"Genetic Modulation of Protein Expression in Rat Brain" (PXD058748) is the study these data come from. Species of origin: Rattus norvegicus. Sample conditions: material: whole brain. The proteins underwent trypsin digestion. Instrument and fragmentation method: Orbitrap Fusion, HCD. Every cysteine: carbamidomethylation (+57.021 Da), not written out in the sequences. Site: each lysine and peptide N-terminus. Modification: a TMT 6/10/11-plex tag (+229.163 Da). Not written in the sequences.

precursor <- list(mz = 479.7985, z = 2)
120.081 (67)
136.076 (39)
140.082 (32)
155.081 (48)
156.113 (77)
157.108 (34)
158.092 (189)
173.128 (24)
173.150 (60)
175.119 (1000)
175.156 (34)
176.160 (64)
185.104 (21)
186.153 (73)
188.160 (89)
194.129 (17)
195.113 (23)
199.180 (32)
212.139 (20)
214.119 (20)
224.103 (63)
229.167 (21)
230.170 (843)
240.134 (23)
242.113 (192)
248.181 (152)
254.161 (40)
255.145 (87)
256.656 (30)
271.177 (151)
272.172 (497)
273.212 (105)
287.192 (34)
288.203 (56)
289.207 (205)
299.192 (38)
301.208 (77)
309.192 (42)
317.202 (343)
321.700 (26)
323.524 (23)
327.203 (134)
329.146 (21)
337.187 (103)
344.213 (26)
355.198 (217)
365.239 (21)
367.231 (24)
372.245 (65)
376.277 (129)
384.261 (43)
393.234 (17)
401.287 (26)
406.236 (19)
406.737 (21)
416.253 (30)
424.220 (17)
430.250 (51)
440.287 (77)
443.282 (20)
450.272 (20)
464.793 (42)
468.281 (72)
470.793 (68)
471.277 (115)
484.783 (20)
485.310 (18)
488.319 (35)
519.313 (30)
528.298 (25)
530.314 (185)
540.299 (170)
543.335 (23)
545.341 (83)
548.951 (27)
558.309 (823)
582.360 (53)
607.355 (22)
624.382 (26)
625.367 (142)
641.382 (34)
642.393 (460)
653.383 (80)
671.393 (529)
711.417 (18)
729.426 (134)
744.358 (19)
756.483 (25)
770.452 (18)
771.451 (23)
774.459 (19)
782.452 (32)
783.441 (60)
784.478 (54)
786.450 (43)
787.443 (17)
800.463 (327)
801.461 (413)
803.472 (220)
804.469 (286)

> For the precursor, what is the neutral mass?
The m/z less the proton mass (1.00728), all multiplied by 2, is 957.582 Da.

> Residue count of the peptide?
Residues: 7.

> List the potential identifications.
SPGSLIR [0.99]

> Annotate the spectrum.
int PG at 155.081; y(1)-18 at 157.108; y(1)-17 at 158.092; y(1) at 175.119; int PGS-18 at 224.103; tag ion at 230.170; int PGS at 242.113; y(2)-17 at 271.177; y(2) at 288.203; a(1) at 289.207; b(1) at 317.202; y(6)^2+ at 321.700; int PGSL at 355.198; y(3)-17 at 384.261; y(3) at 401.287; a(3) at 443.282; int PGSLI at 468.281; precursor-18^2+ at 470.793; b(3) at 471.277; y(4) at 488.319; a(4) at 530.314; b(4)-18 at 540.299; y(5) at 545.341; b(4) at 558.309; y(6)-18 at 624.382; y(6)-17 at 625.367; y(6) at 642.393; b(5)-18 at 653.383; b(5) at 671.393; a(6) at 756.483; b(6) at 784.478